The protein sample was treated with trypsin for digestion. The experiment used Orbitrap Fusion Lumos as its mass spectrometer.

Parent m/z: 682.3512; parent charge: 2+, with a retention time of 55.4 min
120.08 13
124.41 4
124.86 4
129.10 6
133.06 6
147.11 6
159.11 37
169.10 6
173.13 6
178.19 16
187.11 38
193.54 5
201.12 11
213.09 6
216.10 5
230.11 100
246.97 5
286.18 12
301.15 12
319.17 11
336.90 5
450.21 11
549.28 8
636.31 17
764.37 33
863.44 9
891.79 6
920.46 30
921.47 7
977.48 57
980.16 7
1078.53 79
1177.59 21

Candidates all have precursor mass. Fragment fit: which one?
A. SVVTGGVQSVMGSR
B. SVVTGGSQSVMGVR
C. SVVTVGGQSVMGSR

Candidate A, SVVTGGVQSVMGSR.

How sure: confident, 99%
Fragment matches: 1078.53 y11, 977.48 y10, 187.11 b2, 159.11 a2, 764.37 y7, 920.46 y9, 1177.59 y12, 636.31 y6, 286.18 b3, 319.17 y3, 201.12 int. VT, 450.21 y4, 863.44 y8, 549.28 y5, 173.13 int. VT-CO, 169.10 b2-H2O, 216.10 int. QS